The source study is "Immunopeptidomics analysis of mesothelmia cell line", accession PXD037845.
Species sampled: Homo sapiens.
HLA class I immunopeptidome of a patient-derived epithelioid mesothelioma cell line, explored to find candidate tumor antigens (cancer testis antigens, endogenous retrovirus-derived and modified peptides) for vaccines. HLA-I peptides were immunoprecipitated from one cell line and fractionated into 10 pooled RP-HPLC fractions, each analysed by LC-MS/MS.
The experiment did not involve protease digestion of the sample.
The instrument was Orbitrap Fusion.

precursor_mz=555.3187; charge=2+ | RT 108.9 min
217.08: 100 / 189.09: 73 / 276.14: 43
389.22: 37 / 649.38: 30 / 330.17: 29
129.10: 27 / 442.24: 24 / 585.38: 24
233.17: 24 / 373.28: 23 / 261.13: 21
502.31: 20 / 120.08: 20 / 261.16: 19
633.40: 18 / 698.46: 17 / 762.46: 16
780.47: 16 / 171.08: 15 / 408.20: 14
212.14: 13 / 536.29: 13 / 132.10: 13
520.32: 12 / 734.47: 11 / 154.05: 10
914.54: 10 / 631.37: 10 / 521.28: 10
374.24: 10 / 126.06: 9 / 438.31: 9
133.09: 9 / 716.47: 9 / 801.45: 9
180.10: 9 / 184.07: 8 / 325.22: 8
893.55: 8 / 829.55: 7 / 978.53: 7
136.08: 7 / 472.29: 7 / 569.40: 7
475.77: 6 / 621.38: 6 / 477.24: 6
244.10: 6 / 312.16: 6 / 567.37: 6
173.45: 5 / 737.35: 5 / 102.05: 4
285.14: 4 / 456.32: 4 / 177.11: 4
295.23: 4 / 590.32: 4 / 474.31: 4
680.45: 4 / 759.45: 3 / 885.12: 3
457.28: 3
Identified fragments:
y1 +I	132.10
y3 +KL	373.28
y4 +M[Oxidation]	520.32
y5 +L	633.40
y6 +F	780.47
y7 +L	893.55
b2 +SE	217.08
b3 +L	330.17
b4 +F	477.24
b5 +L	590.32
b6 +M[Oxidation]	737.35
b8 +KL	978.53
y4-CH4SO	456.32
y4-H2O	502.31
y5-CH4SO	569.40
y6-CH4SO	716.47
y7-CH4SO	829.55
b3-H2O	312.16
b7-CH4SO	801.45
b8-CH4SO	914.54
a2	189.09
int. LFL	374.24
int. LM[Oxidation]K	389.22
int. FLM[Oxidation]	408.20
int. LFLM[Oxidation]	521.28
int. FLM[Oxidation]K	536.29
imm E	102.05
imm F	120.08
Candidate peptides:
1) SELFLM[Oxidation]KLI, firm
Modifications: oxidation on M6 | Formula: C52H88N10O14S | Precursor error: +2.4 ppm | Explained intensity: 54% | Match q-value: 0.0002 | Protein: Fascin (FSCN1, Q16658) | Protein positions: 373-381 | Order taken from the database: S1-E2, K7-L8